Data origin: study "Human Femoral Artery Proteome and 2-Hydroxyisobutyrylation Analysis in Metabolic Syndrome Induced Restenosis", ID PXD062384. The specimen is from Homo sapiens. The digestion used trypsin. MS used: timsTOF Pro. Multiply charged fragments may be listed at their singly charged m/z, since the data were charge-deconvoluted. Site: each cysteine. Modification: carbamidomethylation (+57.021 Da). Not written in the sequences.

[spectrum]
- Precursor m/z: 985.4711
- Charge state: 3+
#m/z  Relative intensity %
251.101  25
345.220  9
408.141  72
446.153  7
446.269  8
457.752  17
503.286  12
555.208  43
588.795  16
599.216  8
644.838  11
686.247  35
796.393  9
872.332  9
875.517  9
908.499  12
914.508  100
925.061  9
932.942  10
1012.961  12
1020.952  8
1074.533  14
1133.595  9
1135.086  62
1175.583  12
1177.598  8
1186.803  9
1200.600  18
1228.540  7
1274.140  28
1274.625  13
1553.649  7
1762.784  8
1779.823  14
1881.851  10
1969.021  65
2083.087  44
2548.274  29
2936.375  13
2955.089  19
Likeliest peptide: DYEFMWNPHLGYILTCPSNLGTGLR
How sure: 0.99
Lower-ranked matches: -
PTMs: only the fixed ones; Elemental formula: C134H196N34O38S2; Precursor mass error: +0.8 ppm; Bonds covered: 13 of 24; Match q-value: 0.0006; Source protein: Creatine kinase B-type (CKB, P12277); Taxon: Homo sapiens; Measured neutral mass: 2953.391 Da; Residues whose order the peaks leave open: D1-E3, P8-Y12, P17-L20, G23-R25
Fragment ions: 251.101 -> a2, 345.220 -> y3, 408.141 -> b3, 446.269 -> y4, 457.752 -> y9^2, 503.286 -> y5, 555.208 -> b4, 644.838 -> y12^2, 686.247 -> b5, 872.332 -> b6, 914.508 -> y9, 1020.952 -> b16^2, 1074.533 -> y10, 1135.086 -> y20^2, 1175.583 -> y11, 1200.600 -> y21^2, 1274.140 -> y22^2, 1553.649 -> b12, 1762.784 -> b14-NH3, 1779.823 -> b14, 1969.021 -> y18, 2083.087 -> y19